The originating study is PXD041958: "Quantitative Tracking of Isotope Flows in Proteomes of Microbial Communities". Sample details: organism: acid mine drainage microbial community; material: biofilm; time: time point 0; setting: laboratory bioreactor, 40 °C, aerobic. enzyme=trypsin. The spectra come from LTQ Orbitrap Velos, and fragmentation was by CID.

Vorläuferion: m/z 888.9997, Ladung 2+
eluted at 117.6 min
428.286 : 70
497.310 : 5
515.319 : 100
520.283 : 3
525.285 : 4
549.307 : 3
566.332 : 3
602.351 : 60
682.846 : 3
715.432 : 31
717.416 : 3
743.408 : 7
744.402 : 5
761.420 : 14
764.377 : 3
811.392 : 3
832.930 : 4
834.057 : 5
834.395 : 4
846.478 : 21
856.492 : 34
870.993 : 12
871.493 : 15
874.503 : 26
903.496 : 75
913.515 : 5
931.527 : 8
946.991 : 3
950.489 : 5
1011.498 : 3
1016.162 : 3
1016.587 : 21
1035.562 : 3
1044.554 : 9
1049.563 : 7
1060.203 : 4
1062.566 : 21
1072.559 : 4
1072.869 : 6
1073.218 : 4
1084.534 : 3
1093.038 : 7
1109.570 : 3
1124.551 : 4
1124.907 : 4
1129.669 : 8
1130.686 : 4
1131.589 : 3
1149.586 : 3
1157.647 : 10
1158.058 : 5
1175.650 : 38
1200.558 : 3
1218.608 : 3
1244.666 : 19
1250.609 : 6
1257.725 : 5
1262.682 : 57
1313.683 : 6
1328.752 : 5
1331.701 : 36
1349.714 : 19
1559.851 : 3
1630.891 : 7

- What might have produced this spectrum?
  ATLYAQLLGMLSSPLAK
ID confidence: 99%
Not ruled out: none

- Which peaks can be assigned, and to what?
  {"428.286": "y4", "497.310": "y5-18", "515.319": "y5", "520.283": "b5", "602.351": "y6", "715.432": "y7", "743.408": "b7-18", "761.420": "b7", "846.478": "y8", "856.492": "b8-18", "874.503": "b8", "903.496": "y9", "913.515": "b9-18", "931.527": "b9", "1016.587": "y10", "1044.554": "b10-18", "1062.566": "b10", "1129.669": "y11", "1157.647": "b11-18", "1175.650": "b11", "1244.666": "b12-18", "1257.725": "y12", "1262.682": "b12", "1328.752": "y13", "1331.701": "b13-18", "1349.714": "b13", "1559.851": "b15", "1630.891": "b16"}

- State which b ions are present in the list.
  b5, b7, b8, b9, b10, b11, b12, b13, b15 and b16.

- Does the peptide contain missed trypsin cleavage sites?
  Missed sites: 0.

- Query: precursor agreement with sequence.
  Taking 889.0000 as the calculated m/z, the error equals -0.4 ppm.

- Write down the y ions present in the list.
  y4, y5, y6, y7, y8, y9, y10, y11, y12 and y13.